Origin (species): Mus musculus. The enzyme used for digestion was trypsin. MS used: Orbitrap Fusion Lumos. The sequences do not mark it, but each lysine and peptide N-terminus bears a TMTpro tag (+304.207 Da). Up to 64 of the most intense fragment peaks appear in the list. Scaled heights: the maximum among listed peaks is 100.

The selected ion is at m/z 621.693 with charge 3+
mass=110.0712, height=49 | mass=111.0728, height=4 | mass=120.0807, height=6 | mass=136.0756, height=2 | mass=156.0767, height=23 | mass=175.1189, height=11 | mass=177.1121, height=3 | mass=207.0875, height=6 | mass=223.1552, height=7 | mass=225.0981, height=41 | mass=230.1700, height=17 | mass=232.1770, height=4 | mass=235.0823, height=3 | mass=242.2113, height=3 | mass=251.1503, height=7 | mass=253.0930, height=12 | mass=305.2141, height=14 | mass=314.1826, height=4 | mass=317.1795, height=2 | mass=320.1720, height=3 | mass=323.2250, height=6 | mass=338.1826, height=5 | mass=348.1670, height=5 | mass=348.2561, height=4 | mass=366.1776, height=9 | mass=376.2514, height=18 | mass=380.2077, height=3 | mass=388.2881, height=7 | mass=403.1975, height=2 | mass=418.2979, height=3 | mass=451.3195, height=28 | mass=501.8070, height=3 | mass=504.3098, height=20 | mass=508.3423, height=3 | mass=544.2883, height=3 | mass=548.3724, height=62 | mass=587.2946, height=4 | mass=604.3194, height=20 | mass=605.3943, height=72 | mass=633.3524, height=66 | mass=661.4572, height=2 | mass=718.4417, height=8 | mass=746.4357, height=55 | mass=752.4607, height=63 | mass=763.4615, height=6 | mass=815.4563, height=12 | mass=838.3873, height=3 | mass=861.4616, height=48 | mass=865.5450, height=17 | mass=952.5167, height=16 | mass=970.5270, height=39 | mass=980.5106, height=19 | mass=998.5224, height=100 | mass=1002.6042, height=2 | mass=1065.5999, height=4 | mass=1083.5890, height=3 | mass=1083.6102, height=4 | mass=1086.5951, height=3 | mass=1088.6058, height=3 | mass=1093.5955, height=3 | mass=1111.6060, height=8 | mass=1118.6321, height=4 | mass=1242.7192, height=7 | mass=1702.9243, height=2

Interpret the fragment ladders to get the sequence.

Given a precursor m/z of 621.693 and a charge of 3+, the neutral mass equals 1862.057 Da.

y series, read from the C-terminus, beginning at water plus a proton (19.018):
y1 451.3195: +432.3017 = K(+304.21)
y2 548.3724: +97.0529 = P
y3 605.3943: +57.0219 = G
y4 752.4607: +147.0664 = F
y5 865.5450: +113.0843 = L/I
y6 1002.6042: +137.0592 = H
Final y -> MH+: 860.46 = residues left unassigned

Here is the b series, read from the N-terminus and starting from a proton (1.007):
b1 376.2514: +375.2441 = A with the terminal +304.21
b2 504.3098: +128.0584 = Q
b3 633.3524: +129.0426 = E
b4 746.4357: +113.0833 = L/I
b5 861.4616: +115.0259 = possibly D
b6 998.5224: +137.0608 = H
b7 1111.6060: +113.0836 = L/I

So far the sequence reads AQEL[gap 115.0259]HLFGPK, with masses in place of the unread parts. Each L may be isoleucine.

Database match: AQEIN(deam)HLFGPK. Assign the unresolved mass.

N(deam) accounts for the 115.0259 gap (calc. 115.027).
Whole peptide: calculated 1862.055 Da, measured 1862.057.

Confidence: 0.99
Ions assigned: 451.3195 y1; 548.3724 y2; 605.3943 y3; 752.4607 y4; 865.5450 y5; 1002.6042 y6; 501.8070 y6++; 376.2514 b1; 504.3098 b2; 633.3524 b3; 746.4357 b4; 861.4616 b5; 998.5224 b6; 1111.6060 b7; 980.5106 b6-H2O; 1093.5955 b7-H2O; 348.2561 a1; 718.4417 a4; 970.5270 a6; 1083.6102 a7; 223.1552 int. HL-CO; 225.0981 int. N(deam)H-CO; 251.1503 int. HL; 253.0930 int. N(deam)H; 366.1776 int. IN(deam)H; 110.0712 immonium H; 120.0807 immonium F; 305.2141 intact tag; 111.0728 immonium H M+1